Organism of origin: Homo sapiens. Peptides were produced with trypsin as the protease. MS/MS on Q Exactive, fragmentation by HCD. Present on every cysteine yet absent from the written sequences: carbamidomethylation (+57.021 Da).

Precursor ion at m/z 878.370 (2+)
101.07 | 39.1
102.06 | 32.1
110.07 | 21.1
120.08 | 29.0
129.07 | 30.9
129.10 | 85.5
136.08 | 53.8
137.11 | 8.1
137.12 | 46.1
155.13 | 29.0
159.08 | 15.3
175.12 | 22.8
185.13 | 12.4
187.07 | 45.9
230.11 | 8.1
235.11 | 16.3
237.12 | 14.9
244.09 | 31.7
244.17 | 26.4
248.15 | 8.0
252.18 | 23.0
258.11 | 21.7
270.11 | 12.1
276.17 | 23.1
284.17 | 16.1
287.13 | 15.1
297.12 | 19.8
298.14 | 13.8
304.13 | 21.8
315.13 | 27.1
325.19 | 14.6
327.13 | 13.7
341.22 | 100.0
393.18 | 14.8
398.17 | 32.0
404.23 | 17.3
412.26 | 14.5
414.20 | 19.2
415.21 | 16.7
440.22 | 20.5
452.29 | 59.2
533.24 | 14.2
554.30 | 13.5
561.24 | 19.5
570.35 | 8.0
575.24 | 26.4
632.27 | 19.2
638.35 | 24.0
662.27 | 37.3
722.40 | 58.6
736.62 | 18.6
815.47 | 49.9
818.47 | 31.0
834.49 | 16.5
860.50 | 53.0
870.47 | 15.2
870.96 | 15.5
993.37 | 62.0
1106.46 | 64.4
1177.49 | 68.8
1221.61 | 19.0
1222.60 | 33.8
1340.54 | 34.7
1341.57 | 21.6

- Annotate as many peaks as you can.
  y10	1177.49
y9	1106.46
y8	993.37
imm. Y	136.08
y1-H2O	137.12
a2	101.07
y5	662.27
y11	1340.54
imm. E	102.06
b5-H2O	398.17
int. GEG	244.09
b2	129.07
y1	155.13
b4	315.13
y4	575.24
b3	258.11
b4-H2O	297.12
b6-H2O	561.24
b7-H2O	632.27
y3	415.21
y2	284.17
a4	287.13
a3	230.11

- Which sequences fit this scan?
  AGEGTYALDSESCMEK[Label:13C(6)15N(2)] (confidence 0.99)

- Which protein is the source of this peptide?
  Pescadillo homolog (PES1, O00541), residues 260 to 275.